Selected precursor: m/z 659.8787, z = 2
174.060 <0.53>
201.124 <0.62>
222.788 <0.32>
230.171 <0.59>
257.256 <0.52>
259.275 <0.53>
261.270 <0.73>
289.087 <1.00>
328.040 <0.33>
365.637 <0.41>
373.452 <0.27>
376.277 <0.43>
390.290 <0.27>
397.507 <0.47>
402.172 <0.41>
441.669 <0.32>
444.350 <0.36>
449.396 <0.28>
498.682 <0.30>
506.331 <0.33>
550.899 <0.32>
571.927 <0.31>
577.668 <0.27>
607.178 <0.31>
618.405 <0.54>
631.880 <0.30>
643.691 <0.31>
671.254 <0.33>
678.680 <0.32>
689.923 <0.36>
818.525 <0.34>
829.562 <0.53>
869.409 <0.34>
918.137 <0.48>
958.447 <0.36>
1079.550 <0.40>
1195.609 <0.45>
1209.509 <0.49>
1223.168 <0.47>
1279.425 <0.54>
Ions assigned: y1 (376.277), y3 (618.405), y5 (818.525), b1 (174.060), b2 (289.087), b3 (402.172), whole tag (230.171)
Matches: {"(ac)-MDLVSILEK(tmt)": 0.99}
PTMs: acetylation on the N-terminus and a TMT 6/10/11-plex tag on K9
Elemental formula: C56[13C]4H104N11[15N]O18S
Monoisotopic mass: 1317.7417 Da
Mass error: +0.9 ppm
Bonds covered: 6 of 8
From protein: Importin N-terminal domain-containing protein (MGAL_10B008018, A0A8B6EVV6)
Position in protein: 1-9
Protein's organism: Mytilus galloprovincialis

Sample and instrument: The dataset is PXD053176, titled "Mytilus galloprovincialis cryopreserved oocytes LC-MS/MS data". The sample material stems from Mytilus galloprovincialis. Conditions of this sample: material: oocytes; multiplexed conditions: seawater control, DMSO 1.5 M, ethylene glycol 1.5 M, each cryoprotectant with flash freezing or monitored slow freezing; fraction: 4. Peptides were produced with trypsin as the protease. Acquired on LTQ Orbitrap Elite.